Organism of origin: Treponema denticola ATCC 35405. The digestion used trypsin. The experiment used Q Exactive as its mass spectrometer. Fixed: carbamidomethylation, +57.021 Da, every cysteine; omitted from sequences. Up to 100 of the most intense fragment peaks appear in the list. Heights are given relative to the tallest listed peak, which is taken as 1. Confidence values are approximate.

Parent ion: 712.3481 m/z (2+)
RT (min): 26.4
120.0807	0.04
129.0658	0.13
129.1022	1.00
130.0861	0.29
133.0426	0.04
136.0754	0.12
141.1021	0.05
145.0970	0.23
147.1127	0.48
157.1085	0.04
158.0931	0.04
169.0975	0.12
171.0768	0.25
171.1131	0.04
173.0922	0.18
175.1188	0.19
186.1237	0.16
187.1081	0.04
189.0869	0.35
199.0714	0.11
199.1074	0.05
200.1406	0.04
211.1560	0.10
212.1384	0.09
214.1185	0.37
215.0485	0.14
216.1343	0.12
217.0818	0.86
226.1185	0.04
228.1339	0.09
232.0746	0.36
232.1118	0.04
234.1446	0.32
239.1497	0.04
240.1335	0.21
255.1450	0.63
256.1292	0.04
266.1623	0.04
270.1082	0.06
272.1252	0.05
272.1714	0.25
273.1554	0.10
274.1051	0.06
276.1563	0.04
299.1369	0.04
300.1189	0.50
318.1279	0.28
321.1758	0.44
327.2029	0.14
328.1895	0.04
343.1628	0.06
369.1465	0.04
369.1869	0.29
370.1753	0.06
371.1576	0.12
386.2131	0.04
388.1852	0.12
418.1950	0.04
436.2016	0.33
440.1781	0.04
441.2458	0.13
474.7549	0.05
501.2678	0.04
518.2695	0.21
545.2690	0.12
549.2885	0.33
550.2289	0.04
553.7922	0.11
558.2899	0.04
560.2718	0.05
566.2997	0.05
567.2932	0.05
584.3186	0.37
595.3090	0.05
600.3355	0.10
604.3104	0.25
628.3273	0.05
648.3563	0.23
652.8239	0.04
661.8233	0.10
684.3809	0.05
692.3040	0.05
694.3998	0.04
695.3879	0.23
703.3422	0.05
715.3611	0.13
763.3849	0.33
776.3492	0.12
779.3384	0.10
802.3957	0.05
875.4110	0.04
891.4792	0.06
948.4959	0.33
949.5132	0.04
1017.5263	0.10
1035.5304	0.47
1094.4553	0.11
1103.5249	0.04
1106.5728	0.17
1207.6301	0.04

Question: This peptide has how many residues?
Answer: 14 residues.

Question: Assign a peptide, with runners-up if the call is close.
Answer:
* TDTASGKDVLDSSK, confident

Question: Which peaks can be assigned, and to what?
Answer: 129.1022 y(1)-H2O+, 130.0861 y(1)-NH3+, 145.0970 internal-TA-CO, 147.1127 y(1)+, 173.0922 internal-TA, 186.1237 internal-GK, 189.0869 a(2)+, 199.0714 b(2)-H2O+, 216.1343 y(2)-H2O+, 217.0818 b(2)+, 234.1446 y(2)+, 255.1450 internal-SGK-H2O, 273.1554 internal-SGK, 300.1189 b(3)-H2O+, 318.1279 b(3)+, 321.1758 y(3)+, 328.1895 internal-DVL, 371.1576 b(4)-H2O+, 388.1852 internal-SGKD, 418.1950 y(4)-H2O+, 436.2016 y(4)+, 474.7549 y(9)++, 518.2695 y(10)++, 545.2690 y(11)-NH3++, 549.2885 y(5)+, 553.7922 y(11)++, 595.3090 y(12)-H2O++, 604.3104 y(12)++, 648.3563 y(6)+, 652.8239 y(13)-H2O++, 661.8233 y(13)++, 703.3422 prec-H2O++, 763.3849 y(7)+, 776.3492 b(8)+, 875.4110 b(9)+, 891.4792 y(8)+, 948.4959 y(9)+, 1017.5263 y(10)-H2O+, 1035.5304 y(10)+, 1103.5249 b(11)+, 1106.5728 y(11)+, 1207.6301 y(12)+

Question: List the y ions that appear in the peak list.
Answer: y1, y2, y3, y4, y5, y6, y7, y8, y9, y10, y11, y12 and y13.

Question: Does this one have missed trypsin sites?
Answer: Yes; the enzyme missed 1, after K7.